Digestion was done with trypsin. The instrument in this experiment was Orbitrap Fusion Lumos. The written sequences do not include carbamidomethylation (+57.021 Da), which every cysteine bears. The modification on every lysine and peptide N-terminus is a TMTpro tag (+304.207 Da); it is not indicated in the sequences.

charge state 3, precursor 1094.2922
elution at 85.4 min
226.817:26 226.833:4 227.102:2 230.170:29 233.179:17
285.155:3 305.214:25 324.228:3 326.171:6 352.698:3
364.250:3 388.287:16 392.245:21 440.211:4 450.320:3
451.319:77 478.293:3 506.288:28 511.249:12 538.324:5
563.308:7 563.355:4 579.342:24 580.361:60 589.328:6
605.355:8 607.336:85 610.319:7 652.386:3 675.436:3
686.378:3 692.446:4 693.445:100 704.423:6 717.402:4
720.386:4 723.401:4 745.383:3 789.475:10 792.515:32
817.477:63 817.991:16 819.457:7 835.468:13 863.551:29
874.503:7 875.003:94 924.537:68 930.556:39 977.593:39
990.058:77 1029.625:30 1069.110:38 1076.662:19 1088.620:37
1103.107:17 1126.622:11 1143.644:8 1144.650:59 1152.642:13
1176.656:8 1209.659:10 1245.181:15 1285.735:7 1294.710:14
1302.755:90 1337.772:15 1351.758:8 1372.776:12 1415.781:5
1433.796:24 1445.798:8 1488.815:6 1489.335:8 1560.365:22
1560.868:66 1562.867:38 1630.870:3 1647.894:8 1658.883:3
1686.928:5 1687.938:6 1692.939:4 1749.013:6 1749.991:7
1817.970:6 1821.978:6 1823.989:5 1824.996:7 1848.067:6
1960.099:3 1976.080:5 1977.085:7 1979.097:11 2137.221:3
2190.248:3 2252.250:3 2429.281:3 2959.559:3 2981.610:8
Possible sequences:
  SNTPILVDGKDVMPEVNAVLEK - uncertain, 50%
  SNTPIIVDGKDVMPEVNAVLEK - uncertain, 50%
Leucine and isoleucine cannot be told apart here.
Labelled peaks for the leading candidate: internal-PE = 227.102, internal-VNA = 285.155, whole tag = 305.214, internal-PIL = 324.228, internal-PEV = 326.171, a1 = 364.250, b1 = 392.245, internal-PEVN = 440.211, y1 = 451.319, a2 = 478.293, b2 = 506.288, internal-PEVNA = 511.249, internal-PILVD = 538.324, a3 = 579.342, y2 = 580.361, b3-18 = 589.328, internal-DGK = 605.355, b3 = 607.336, internal-PEVNAV = 610.319, y3-18 = 675.436, b4-18 = 686.378, y3 = 693.445, internal-VDGK = 704.423, y10^2 = 717.402, internal-DGKD = 720.386, a5 = 789.475, y4 = 792.515, b5 = 817.477, y5 = 863.551, b11^2 = 875.003, b12^2 = 924.537, b6 = 930.556, y6 = 977.593, b13^2 = 990.058, b7 = 1029.625, y14^2 = 1069.110, y7 = 1076.662, parent-17^3 = 1088.620, b15^2 = 1103.107, y15^2 = 1126.622, b16-18^2 = 1143.644, b8 = 1144.650, b16^2 = 1152.642, b17^2 = 1209.659, b18^2 = 1245.181, y9-17 = 1285.735, b19^2 = 1294.710, y9 = 1302.755, y19^2 = 1337.772, b21^2 = 1415.781, y10 = 1433.796, y12-17 = 1630.870, y12 = 1647.894, b11 = 1749.013, b12 = 1848.067, b13 = 1979.097, y14 = 2137.221, y15 = 2252.250